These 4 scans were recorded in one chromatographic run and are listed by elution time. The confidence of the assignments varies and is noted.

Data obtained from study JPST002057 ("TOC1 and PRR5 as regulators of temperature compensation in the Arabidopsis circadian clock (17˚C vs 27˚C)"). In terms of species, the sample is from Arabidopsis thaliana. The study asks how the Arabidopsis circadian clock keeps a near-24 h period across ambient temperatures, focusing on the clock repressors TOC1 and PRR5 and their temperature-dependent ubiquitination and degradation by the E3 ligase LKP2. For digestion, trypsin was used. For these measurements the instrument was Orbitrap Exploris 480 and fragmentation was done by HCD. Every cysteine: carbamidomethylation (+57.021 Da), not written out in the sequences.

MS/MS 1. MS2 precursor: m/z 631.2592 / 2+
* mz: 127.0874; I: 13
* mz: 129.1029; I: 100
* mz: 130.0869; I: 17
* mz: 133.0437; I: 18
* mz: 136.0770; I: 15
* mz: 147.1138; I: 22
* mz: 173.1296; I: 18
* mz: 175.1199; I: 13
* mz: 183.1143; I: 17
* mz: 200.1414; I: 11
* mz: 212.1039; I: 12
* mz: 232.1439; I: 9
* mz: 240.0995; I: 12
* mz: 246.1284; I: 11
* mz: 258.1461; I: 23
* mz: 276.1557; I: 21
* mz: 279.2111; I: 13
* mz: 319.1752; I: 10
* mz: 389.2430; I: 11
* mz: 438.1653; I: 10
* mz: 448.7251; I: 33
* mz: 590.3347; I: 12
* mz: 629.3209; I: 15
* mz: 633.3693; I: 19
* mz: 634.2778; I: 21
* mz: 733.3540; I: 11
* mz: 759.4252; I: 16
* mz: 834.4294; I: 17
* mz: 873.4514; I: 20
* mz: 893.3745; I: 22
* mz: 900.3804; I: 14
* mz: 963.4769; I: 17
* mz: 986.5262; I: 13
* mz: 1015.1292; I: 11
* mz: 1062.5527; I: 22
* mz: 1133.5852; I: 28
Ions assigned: none made
Peptide matches: not identified
Measured neutral mass: 1260.504 Da
A peptide near this m/z would explain some peaks: KAVENSPFLEK/2 at m/z 631.34, with y1 147.1138, b2 200.1414, y2 276.1557, b6 629.3209, b8 873.4514, y8 963.4769, b9 986.5262, y9 1062.5527, y10 1133.5852

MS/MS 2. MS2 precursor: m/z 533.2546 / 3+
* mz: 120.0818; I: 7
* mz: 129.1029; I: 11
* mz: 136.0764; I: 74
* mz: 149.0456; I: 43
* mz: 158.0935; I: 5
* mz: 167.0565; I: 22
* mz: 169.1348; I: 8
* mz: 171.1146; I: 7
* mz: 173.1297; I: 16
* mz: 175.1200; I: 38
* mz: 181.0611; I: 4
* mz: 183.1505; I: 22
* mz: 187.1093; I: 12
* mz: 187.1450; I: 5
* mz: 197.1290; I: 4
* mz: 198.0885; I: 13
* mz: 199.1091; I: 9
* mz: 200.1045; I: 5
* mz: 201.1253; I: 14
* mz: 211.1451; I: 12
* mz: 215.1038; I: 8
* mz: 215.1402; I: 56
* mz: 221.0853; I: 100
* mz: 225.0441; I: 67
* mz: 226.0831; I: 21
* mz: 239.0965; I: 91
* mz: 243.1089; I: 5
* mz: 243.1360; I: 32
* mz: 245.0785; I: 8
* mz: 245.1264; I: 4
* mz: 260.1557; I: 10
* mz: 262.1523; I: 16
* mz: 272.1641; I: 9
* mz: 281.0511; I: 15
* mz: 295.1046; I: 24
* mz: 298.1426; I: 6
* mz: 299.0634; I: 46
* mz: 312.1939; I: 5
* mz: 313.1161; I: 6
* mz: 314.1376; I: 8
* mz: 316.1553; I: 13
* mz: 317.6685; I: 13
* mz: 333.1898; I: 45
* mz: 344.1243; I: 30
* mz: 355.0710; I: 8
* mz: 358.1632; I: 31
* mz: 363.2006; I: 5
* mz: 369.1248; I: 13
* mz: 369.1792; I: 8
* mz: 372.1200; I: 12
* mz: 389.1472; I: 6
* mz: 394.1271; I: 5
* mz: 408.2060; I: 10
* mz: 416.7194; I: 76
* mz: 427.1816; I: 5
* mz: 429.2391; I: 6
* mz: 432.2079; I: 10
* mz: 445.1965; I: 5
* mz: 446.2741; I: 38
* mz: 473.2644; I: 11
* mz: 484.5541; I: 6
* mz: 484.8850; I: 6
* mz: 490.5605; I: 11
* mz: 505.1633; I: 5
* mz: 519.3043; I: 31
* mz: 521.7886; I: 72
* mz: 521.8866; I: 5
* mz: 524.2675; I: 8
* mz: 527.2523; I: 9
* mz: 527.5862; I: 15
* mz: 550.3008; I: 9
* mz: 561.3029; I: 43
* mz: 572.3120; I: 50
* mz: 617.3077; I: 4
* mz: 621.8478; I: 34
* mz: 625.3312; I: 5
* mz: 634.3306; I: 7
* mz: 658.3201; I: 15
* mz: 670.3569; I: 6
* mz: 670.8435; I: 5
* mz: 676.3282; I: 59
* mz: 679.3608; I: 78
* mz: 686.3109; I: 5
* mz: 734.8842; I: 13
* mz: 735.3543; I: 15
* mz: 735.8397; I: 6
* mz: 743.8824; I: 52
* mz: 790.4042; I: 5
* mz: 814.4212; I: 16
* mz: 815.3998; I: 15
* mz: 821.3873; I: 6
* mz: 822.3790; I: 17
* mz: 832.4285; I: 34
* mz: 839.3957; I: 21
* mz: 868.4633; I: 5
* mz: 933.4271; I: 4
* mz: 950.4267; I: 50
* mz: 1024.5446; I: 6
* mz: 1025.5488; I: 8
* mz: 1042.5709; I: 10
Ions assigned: none made
Peptide matches: no reliable match
Measured neutral mass: 1596.742 Da

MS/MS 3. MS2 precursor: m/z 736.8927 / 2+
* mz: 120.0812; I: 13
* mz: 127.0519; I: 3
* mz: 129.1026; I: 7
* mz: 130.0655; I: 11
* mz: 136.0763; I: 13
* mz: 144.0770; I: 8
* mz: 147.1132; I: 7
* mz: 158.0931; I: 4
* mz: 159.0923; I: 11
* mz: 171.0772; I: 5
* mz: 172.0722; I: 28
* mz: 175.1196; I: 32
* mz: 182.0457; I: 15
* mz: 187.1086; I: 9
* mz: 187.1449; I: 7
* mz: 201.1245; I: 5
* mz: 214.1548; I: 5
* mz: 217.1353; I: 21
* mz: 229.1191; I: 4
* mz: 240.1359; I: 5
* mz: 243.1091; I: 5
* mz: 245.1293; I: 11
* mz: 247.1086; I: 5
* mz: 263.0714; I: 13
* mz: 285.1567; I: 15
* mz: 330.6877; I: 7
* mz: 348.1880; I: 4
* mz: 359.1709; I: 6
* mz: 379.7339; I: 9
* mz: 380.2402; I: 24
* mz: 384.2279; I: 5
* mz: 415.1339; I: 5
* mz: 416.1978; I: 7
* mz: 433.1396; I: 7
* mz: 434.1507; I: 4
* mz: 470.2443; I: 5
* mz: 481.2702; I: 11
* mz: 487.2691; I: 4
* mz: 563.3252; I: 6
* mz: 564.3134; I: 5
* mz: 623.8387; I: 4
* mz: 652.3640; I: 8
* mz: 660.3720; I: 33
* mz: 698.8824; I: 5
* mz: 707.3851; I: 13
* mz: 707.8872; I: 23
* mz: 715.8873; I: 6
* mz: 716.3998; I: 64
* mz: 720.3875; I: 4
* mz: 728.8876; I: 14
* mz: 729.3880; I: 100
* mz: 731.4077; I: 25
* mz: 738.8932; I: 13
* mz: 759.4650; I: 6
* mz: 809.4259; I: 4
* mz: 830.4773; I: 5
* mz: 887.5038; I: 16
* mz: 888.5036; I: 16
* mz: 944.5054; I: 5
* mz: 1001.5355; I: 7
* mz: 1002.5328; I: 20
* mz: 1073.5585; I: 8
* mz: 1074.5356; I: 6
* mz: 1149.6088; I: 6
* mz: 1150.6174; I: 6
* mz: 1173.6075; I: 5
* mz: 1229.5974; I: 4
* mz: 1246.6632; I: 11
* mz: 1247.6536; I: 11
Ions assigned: none made
Peptide matches: unknown
Measured neutral mass: 1471.771 Da

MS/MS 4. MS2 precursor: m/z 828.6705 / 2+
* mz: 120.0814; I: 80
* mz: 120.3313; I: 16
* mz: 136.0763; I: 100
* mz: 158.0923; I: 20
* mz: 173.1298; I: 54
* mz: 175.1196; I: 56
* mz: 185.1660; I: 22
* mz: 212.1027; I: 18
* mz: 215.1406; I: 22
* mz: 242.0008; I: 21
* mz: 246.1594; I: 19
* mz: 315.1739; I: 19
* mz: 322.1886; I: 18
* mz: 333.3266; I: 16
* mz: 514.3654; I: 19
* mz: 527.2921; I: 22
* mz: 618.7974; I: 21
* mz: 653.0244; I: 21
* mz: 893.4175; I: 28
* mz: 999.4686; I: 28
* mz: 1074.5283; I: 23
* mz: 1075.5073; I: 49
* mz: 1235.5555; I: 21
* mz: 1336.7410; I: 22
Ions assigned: none made
Peptide matches: unassigned
Measured neutral mass: 1655.326 Da